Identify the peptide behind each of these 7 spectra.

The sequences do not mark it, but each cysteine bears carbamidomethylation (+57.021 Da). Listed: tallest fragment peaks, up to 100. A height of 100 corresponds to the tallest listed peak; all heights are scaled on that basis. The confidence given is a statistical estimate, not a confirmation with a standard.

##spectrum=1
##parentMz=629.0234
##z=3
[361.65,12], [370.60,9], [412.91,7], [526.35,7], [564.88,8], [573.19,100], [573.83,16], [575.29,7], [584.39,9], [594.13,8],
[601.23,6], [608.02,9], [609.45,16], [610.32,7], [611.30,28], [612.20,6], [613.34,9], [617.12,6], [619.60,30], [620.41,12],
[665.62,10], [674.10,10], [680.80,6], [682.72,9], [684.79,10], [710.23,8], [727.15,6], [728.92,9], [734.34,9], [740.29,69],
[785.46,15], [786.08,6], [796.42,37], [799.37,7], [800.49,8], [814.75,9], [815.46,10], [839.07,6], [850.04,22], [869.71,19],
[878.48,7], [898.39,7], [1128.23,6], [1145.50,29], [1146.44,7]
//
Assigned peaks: 878.48 (y7); 1145.50 (y10); 573.19 (y10++); 815.46 (y15++); 526.35 (b5); 370.60 (b7++); 682.72 (b13++); 796.42 (b15++); 869.71 (b16++); 740.29 (b7 or b14++); 1146.44 (y10 isotope)
ID: RVGVNTIPGIEEVNIFK (confident, 99%)

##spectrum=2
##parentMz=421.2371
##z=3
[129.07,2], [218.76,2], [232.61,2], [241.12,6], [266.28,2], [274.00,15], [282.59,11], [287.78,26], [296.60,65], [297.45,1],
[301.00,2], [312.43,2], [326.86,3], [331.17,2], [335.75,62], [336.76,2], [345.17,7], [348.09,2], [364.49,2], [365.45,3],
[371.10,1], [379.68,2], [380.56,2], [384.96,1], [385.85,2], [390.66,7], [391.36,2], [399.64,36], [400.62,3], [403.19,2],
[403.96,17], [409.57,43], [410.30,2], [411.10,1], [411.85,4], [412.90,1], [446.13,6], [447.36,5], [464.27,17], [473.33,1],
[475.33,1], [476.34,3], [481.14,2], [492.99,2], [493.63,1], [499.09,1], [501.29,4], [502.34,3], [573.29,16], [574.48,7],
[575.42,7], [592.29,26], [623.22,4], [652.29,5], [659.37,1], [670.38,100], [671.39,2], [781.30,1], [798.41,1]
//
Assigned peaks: 476.34 (y4); 573.29 (y5); 670.38 (y6); 335.75 (y6++); 798.41 (y7); 399.64 (y7++); 464.27 (b4); 232.61 (b4++); 592.29 (b5); 296.60 (b5++); 345.17 (b6++); 574.48 (y5 isotope)
ID: QHVVQPPTVEK (confident, 99%)

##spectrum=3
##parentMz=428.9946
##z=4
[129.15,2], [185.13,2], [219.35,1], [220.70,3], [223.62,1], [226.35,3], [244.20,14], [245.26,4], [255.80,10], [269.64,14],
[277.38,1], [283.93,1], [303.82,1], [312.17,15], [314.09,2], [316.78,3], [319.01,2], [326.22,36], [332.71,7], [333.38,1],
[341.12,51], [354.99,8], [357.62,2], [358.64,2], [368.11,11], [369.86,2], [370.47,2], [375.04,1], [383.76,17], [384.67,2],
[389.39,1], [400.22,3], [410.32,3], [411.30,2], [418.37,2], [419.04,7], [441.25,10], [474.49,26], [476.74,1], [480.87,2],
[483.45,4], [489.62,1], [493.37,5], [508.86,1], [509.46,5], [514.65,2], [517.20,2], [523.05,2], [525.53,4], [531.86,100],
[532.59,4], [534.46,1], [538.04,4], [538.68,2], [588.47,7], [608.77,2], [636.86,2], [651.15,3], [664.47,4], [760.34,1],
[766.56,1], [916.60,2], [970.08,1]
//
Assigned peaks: 664.47 (y5); 332.71 (y5++); 368.11 (y6++); 474.49 (y8++); 531.86 (y9++); 354.99 (y9+++); 588.47 (y10++); 636.86 (y11++); 441.25 (b4); 538.04 (b5); 269.64 (b5++); 651.15 (b6); 326.22 (b6++); 383.76 (b7++); 525.53 (b10++); 129.15 (y1-H2O); 400.22 (y3-H2O); 480.87 (b9-H2O++)
ID: FHGVPLDVLAFVDRK (confident, 99%)

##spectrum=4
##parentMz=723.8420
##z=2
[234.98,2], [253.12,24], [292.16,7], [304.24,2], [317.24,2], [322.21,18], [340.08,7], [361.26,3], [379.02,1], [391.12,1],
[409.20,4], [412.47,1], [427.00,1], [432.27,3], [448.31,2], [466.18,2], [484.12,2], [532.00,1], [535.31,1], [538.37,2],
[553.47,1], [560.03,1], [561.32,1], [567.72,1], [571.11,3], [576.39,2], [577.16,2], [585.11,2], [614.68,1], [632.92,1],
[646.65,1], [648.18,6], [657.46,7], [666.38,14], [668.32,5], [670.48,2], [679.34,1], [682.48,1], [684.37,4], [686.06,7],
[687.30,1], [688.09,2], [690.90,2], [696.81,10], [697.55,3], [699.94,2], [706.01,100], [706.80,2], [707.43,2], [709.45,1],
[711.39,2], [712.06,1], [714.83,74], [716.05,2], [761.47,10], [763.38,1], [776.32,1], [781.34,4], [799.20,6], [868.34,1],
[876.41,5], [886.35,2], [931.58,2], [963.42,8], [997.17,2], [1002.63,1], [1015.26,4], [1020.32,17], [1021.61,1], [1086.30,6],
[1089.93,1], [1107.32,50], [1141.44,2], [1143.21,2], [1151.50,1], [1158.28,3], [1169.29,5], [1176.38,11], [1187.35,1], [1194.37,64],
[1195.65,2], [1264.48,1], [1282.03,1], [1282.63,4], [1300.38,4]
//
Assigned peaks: 361.26 (y3); 432.27 (y4); 648.18 (y6); 761.47 (y7); 876.41 (y8); 963.42 (y9); 1020.32 (y10); 1107.32 (y11); 1194.37 (y12); 666.38 (y13++); 253.12 (b2); 340.08 (b3); 571.11 (b6); 686.06 (b7); 799.20 (b8); 1015.26 (b10); 1086.30 (b11); 1300.38 (b13); 1176.38 (y12-H2O); 322.21 (b3-H2O); 409.20 (b4-H2O); 781.34 (b8-H2O); 1169.29 (b12-H2O); 1282.63 (b13-H2O); 714.83 (prec-H2O++)
ID: DHSSGSDISEATIK (confident, 99%)

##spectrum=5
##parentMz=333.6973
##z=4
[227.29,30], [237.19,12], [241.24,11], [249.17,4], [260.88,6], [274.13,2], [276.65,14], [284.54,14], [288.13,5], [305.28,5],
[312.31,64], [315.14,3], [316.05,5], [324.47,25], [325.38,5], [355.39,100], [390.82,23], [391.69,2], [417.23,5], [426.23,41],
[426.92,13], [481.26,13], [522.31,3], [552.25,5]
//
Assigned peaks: 355.39 (y6++); 237.19 (y6+++); 390.82 (y7++); 426.23 (y8++); 284.54 (y8+++); 481.26 (b5); 241.24 (b5++); 552.25 (b6); 276.65 (b6++); 312.31 (b7++)
ID: ARPGVAAPSRPPR (fairly confident, 90%)

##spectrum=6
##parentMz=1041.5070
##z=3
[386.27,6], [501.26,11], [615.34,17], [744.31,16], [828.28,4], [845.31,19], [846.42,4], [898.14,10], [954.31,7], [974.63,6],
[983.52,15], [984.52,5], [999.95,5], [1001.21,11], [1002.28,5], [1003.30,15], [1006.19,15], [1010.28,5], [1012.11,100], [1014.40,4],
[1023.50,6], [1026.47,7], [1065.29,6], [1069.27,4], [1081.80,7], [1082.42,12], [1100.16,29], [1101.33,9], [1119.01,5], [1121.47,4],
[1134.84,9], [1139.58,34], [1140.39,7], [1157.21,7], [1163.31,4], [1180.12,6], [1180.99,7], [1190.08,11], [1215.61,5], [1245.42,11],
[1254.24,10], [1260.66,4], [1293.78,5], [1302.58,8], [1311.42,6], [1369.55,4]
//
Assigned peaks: 386.27 (y3); 615.34 (y5); 744.31 (y6); 845.31 (y7); 1215.61 (y10); 983.52 (y17++); 1012.11 (y18++); 1134.84 (y20++); 1001.21 (b10); 1100.16 (b11); 1157.21 (b12); 898.14 (b18++); 954.31 (b19++); 1139.58 (b22++); 1190.08 (b23++); 828.28 (y7-NH3); 1069.27 (y9-NH3); 1082.42 (b11-H2O); 1180.99 (b23-H2O++); 1245.42 (b24-H2O++); 1003.30 (y18-H2O++ or y18-NH3++); 1254.24 (b13 or b24++); 1302.58 (y23++ or b25-H2O++); 846.42 (y7 isotope); 1002.28 (b10 isotope); 1101.33 (b11 isotope)
ID: VGGASFGDYFVGPGLEQLIEQLTENDPNR (fairly confident, 90%)

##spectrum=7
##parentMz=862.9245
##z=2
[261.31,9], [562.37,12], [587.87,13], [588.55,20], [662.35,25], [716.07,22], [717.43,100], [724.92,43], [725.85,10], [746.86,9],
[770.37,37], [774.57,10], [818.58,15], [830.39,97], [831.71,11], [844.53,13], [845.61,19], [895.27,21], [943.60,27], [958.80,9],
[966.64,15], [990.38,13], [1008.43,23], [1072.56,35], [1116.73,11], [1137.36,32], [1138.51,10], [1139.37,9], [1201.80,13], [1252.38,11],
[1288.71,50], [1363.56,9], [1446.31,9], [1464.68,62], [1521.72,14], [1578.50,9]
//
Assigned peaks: 261.31 (y3); 588.55 (y6); 717.43 (y7); 830.39 (y8); 943.60 (y9); 1072.56 (y10); 1201.80 (y11); 1288.71 (y12); 724.92 (y13++); 895.27 (b7); 1008.43 (b8); 1137.36 (b9); 1252.38 (b10); 1464.68 (b12); 1521.72 (b13); 1578.50 (b14); 716.07 (y13-H2O++); 990.38 (b8-H2O); 1138.51 (b9 isotope)
ID: YLCSEELLEDVLGGK (confident, 99%)

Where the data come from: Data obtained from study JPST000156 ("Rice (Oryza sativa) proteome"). Sample: Oryza sativa. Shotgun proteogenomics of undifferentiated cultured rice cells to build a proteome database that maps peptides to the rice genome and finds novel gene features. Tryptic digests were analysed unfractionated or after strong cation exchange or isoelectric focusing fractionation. The peptides result from digestion with trypsin. Tandem mass spectra were obtained on LTQ Orbitrap. Fragment m/z values are accurate only to about 0.5.